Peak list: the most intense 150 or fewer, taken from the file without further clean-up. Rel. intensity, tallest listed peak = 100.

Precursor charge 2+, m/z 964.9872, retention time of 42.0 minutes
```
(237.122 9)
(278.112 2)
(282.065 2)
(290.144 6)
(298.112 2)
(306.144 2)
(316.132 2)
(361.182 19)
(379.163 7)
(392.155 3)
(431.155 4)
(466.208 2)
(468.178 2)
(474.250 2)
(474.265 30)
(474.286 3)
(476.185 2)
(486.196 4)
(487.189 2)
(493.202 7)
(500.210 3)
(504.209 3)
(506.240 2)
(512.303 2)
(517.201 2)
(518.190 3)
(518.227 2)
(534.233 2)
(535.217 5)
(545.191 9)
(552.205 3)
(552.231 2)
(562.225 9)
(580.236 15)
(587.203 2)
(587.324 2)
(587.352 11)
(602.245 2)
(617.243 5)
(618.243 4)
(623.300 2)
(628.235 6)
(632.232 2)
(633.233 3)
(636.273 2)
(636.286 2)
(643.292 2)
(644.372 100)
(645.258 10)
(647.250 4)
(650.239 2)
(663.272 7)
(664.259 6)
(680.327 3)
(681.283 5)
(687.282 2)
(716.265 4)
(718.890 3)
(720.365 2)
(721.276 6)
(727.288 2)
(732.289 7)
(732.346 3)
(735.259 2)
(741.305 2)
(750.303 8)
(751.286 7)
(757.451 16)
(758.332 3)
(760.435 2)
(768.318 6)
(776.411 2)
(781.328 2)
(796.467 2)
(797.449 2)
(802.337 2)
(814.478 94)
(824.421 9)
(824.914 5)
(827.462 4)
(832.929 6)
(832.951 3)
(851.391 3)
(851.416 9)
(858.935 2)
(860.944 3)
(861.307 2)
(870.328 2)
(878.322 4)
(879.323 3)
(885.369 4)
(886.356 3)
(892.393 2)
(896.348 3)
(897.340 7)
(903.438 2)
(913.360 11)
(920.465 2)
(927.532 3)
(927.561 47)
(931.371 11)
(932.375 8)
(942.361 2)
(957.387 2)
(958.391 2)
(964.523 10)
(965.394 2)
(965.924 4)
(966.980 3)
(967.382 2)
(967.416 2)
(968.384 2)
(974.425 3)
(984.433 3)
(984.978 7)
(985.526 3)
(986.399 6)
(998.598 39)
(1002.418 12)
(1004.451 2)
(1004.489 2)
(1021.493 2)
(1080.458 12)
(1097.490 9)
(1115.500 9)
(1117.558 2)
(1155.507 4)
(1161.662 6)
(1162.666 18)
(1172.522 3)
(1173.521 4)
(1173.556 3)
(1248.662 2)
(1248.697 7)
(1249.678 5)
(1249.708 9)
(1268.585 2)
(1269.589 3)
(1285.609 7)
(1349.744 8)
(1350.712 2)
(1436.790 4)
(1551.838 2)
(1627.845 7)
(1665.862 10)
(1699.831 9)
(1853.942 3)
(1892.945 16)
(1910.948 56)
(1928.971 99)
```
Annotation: 290.144: y2+, 361.182: y3+, 474.265: y4+, 587.352: y5+, 644.372: y6+, 757.451: y7+, 814.478: y8+, 927.561: y9+, 998.598: y10+, 1161.662: y11+, 1248.697: y12+, 1349.744: y13+, 1436.790: y14+, 718.890: y14++, 832.929: y16++, 379.163: b3+, 493.202: b4+, 580.236: b5+, 681.283: b6+, 768.318: b7+, 931.371: b8+, 1002.418: b9+, 1115.500: b10+, 1172.522: b11+, 1285.609: b12+, 796.467: y8-H2O+, 797.449: y8-NH3+, 824.421: y16-NH3++, 562.225: b5-H2O+, 663.272: b6-H2O+, 664.259: b6-NH3+, 750.303: b7-H2O+, 751.286: b7-NH3+, 913.360: b8-H2O+, 1097.490: b10-H2O+, 1155.507: b11-NH3+, 1268.585: b12-NH3+, 237.122: a2+, 974.425: a9+, 1928.971: precursor+, 278.112: internal-YN, 392.155: internal-YNN, 932.375: b8+ 13C, 1173.521: b11+ 13C, 1249.708: y12+ 13C, 1269.589: b12-NH3+ 13C
Leading candidate: TYNNSTSYALGIGLLADR
Posterior probability: 0.99
Modifications: none
Formula: C84H133N23O29
Calculated mass: 1927.9640 Da
Precursor mass error: -2.1 ppm
Backbone bonds with an ion: 15 of 17
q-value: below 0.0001
Protein: Membrane-bound lytic murein transglycosylase B (CCNA_03431, A0A0H3CBK3)
Location: 334-351
Species: Caulobacter vibrioides
Measured neutral mass: 1927.960 Da
Residues the ladder does not order: T1-Y2, D17-R18

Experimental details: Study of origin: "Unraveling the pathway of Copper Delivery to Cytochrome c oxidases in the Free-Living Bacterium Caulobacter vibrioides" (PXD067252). Material from Caulobacter vibrioides NA1000 was analysed. Sample conditions: strain: NA1000; material: whole cells. The protease here was trypsin. The instrument in this experiment was timsTOF Pro.